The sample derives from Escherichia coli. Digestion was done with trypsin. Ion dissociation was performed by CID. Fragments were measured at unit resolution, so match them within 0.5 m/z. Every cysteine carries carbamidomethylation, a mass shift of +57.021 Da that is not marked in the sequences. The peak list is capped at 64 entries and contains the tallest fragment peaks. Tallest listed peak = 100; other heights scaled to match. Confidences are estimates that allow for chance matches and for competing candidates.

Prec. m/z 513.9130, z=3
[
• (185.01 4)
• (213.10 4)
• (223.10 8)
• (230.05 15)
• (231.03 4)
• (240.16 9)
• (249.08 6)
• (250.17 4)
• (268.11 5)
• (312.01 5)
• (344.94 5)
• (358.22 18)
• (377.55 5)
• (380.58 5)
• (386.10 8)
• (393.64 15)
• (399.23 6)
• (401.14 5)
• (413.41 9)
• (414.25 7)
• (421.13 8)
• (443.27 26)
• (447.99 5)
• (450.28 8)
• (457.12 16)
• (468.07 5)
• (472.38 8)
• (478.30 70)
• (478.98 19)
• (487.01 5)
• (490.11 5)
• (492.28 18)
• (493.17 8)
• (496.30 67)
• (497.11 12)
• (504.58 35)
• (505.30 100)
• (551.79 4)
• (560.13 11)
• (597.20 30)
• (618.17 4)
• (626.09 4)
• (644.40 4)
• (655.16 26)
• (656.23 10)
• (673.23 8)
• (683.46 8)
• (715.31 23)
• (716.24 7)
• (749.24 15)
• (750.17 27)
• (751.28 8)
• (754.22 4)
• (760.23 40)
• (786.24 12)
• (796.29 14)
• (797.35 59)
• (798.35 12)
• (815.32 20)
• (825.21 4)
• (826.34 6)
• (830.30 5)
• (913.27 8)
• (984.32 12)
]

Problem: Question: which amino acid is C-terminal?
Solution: Arginine (R)

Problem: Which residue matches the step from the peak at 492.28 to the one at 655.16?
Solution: Peak-to-peak difference 162.88; matches methionine (M) with dioxidation, residue mass 163.03.

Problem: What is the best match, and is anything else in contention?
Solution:
- SRDDLQAVM[+31.9898]AM[+15.9949]VR [highly likely, 90%]

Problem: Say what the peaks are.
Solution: 421.13 = y3; 492.28 = y4; 655.16 = y5; 754.22 = y6; 377.55 = y6^2+; 825.21 = y7; 413.41 = y7^2+; 715.31 = b6; 358.22 = b6^2+; 786.24 = b7; 393.64 = b7^2+; 443.27 = b8^2+; 560.13 = b10^2+; 683.46 = b12^2+; 457.12 = b4-NH3; 493.17 = y4 isotope; 656.23 = y5 isotope; 716.24 = b6 isotope

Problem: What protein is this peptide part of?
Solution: Nucleotide-binding protein YajQ (yajQ, P0A8E9), residues 136 to 148.

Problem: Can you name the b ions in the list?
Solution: b6, b7, b8, b10 and b12.

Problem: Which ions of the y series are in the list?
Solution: y3, y4, y5, y6 and y7.